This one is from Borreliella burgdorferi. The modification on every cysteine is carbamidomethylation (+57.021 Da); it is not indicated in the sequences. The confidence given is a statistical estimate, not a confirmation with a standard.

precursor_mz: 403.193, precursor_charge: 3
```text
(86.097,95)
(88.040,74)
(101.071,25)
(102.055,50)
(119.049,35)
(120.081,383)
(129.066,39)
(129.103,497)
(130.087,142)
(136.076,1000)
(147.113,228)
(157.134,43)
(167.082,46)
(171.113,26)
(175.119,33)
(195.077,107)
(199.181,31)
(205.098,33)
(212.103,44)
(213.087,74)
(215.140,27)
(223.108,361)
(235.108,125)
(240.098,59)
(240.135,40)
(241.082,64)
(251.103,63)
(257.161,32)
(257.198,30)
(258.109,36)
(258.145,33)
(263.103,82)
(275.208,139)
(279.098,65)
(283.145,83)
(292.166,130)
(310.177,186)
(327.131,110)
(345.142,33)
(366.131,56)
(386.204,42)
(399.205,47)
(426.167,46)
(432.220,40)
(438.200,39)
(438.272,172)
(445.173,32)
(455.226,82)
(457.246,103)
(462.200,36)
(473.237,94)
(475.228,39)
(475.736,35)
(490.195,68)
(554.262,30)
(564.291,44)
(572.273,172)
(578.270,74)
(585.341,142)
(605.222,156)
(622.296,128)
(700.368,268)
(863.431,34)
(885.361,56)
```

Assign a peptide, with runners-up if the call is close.
QESYN[+0.9840]FYKK
Confidence in the match: secure

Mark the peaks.
101.071: a1
102.055: immonium E
120.081: immonium F
129.103: y1-H2O
130.087: y1-NH3
136.076: immonium Y
147.113: y1
223.108: internal SY-CO
235.108: internal N[+0.9840]F-CO
240.098: b2-H2O
241.082: b2-NH3
251.103: internal SY
257.198: y2-H2O
258.109: b2
263.103: internal N[+0.9840]F
275.208: y2
279.098: internal YN[+0.9840]
292.166: internal YK
327.131: b3-H2O
345.142: b3
366.131: internal SYN[+0.9840]
426.167: internal YN[+0.9840]F
432.220: y6^2+
438.272: y3
475.736: y7^2+
490.195: b4-H2O
554.262: internal N[+0.9840]FYK
585.341: y4
605.222: b5-H2O
700.368: y5
863.431: y6